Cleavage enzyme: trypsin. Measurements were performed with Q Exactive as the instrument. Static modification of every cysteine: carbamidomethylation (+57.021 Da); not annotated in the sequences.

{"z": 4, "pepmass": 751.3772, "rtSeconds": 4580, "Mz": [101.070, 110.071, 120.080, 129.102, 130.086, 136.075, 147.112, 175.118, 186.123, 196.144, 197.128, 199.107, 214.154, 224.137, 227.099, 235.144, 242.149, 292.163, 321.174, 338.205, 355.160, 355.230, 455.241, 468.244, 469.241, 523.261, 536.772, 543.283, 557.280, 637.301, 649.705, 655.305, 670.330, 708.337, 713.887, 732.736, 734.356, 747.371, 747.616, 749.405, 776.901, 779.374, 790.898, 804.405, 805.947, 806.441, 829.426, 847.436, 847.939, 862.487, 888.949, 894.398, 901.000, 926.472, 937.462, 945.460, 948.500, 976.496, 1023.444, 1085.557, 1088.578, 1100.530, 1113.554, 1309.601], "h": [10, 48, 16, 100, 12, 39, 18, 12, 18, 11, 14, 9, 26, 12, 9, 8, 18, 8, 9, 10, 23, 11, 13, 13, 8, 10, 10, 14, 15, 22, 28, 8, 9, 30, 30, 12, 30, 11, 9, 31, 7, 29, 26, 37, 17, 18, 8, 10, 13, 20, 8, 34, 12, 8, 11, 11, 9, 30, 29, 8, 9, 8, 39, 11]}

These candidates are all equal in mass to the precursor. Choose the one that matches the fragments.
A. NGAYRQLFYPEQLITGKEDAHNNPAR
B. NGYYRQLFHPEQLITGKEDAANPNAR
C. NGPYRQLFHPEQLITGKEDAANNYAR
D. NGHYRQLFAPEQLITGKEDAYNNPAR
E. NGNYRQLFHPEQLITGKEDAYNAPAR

Answer: C

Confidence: 99%
Peak assignments: 110.071 (immonium H), 1113.554 (b9), 136.075 (immonium Y), 894.398 (y8), 734.356 (b12 2+), 708.337 (y6), 976.496 (b8), 1023.444 (y9), 779.374 (y7), 214.154 (QL-CO internal), 790.898 (b13 2+), 355.160 (PEQ internal), 637.301 (y5), 186.123 (GK internal), 242.149 (QL internal), 120.080 (immonium F), 557.280 (b9 2+), 847.939 (b14 2+ isotope), 468.244 (PEQL internal), 175.118 (y1), 945.460 (y17 2+), 355.230 (QLI internal), 1309.601 (y12), 523.261 (y4), 847.436 (b14 2+), 101.070 (immonium Q), 948.500 (a8), 670.330 (b11 2+), 1085.557 (a9), 888.949 (b15-H2O 2+), 829.426 (b7), 926.472 (b16 2+), 655.305 (y12 2+)